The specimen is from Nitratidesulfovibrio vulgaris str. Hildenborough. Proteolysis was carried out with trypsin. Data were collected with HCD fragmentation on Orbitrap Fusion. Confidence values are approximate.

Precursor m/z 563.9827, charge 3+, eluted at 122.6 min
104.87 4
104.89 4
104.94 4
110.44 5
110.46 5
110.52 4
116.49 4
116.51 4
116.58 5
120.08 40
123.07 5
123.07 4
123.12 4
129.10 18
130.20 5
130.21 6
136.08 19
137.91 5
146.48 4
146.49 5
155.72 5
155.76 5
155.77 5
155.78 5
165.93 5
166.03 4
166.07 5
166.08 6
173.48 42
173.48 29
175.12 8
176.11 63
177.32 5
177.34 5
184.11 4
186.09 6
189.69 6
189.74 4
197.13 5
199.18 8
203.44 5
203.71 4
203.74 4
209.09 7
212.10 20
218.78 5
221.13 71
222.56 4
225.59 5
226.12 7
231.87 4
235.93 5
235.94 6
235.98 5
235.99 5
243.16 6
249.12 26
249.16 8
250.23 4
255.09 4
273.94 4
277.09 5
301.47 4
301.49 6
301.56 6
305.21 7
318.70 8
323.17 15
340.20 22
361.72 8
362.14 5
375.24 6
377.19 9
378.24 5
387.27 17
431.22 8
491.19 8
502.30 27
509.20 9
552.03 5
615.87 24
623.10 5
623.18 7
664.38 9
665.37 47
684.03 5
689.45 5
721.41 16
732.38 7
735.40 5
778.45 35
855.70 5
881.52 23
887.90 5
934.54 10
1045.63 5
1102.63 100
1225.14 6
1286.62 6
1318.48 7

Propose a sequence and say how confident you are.
FTPNKPAGVLYDVLR
Chance of being right: 99%

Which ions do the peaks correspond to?
120.08 (Imm-F) | 136.08 (Imm-Y) | 175.12 (y1) | 184.11 (internal PN-CO) | 212.10 (internal PN) | 221.13 (a2) | 226.12 (internal PAG) | 249.12 (b2) | 340.20 (internal PNK) | 387.27 (y3) | 502.30 (y4) | 615.87 (y11++) | 665.37 (y5) | 721.41 (y13++) | 778.45 (y6) | 934.54 (y8) | 1102.63 (y10)